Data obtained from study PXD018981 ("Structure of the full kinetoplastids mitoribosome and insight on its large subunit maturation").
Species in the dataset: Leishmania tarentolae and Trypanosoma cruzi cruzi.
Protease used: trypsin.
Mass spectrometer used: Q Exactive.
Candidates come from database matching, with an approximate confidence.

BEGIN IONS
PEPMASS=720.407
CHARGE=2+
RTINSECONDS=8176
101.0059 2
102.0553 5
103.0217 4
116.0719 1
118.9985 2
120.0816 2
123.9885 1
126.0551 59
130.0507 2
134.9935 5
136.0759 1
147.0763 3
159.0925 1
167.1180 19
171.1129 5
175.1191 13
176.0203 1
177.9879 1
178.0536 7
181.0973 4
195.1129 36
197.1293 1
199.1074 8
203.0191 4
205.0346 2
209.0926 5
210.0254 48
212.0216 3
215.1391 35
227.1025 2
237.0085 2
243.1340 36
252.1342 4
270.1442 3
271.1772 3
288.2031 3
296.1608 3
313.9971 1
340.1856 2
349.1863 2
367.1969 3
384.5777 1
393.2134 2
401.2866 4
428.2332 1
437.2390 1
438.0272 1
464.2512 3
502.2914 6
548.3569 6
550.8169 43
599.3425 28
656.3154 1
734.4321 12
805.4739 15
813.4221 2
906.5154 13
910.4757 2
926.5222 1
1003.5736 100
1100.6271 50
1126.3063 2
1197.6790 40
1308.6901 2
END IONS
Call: IEPPPTAWFLLR [0.50]; alternatively IEPPPTAWFILR [0.50]
The I/L forms fit the peaks equally well.
Peaks accounted for (first sequence):
y1: 175.1191
y2: 288.2031
y3: 401.2866
y4: 548.3569
y5: 734.4321
y6: 805.4739
y7: 906.5154
y8: 1003.5736
y8++: 502.2914
y9: 1100.6271
y9++: 550.8169
y10: 1197.6790
y10++: 599.3425
b2: 243.1340
b3: 340.1856
b4: 437.2390
y2-NH3: 271.1772
a2: 215.1391
internal-PP-CO: 167.1180
internal-PT-CO: 171.1129
internal-PT-H2O: 181.0973
internal-PP: 195.1129
internal-PT: 199.1074
internal-EP-H2O: 209.0926
internal-EP: 227.1025
internal-PTA-H2O: 252.1342
internal-PTA: 270.1442
internal-PPT: 296.1608
internal-PPTA: 367.1969
internal-PPPT: 393.2134
internal-PPPTA: 464.2512
immonium E: 102.0553
immonium F: 120.0816
immonium W: 159.0925